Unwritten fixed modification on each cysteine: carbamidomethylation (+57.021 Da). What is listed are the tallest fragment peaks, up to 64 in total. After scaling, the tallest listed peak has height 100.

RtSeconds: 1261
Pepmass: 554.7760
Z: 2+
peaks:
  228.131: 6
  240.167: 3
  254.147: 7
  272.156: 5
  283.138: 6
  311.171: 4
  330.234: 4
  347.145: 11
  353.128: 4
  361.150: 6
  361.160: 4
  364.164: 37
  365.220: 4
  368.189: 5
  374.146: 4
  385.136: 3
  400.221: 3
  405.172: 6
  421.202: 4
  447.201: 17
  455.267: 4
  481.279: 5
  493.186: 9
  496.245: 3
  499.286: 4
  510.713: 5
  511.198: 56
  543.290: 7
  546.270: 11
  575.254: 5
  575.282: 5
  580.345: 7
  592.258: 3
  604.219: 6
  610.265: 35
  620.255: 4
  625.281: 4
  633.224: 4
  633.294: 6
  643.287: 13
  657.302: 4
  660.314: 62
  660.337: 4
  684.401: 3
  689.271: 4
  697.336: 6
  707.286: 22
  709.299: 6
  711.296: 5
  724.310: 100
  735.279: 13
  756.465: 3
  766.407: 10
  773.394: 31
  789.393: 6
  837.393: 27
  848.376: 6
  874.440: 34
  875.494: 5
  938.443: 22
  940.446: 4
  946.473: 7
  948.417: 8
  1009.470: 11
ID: VATINVM(ox)CGK (prob. 0.99)
Mods: oxidation on M7
Formula: C45H81N13O15S2
Calculated monoisotopic mass: 1107.5417 Da
Precursor error: -3.8 ppm
Backbone bonds with an ion: 7 of 9
Precursor neutral mass: 1107.537 Da
Labelled peaks:
228.131 → internal-IN
254.147 → b3-H2O
272.156 → b3
361.150 → internal-NVM(ox)
364.164 → y3
447.201 → y4-CH4SO
481.279 → b5-H2O
493.186 → y4-H2O
499.286 → b5
511.198 → y4
546.270 → precursor-NH3 2+
580.345 → b6-H2O
610.265 → y5
660.314 → y6-CH4SO
707.286 → y6-NH3
724.310 → y6
773.394 → y7-CH4SO
837.393 → y7
874.440 → y8-CH4SO
938.443 → y8
1009.470 → y9

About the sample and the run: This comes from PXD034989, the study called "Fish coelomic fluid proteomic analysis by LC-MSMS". Protease used: trypsin. Instrument = timsTOF Pro.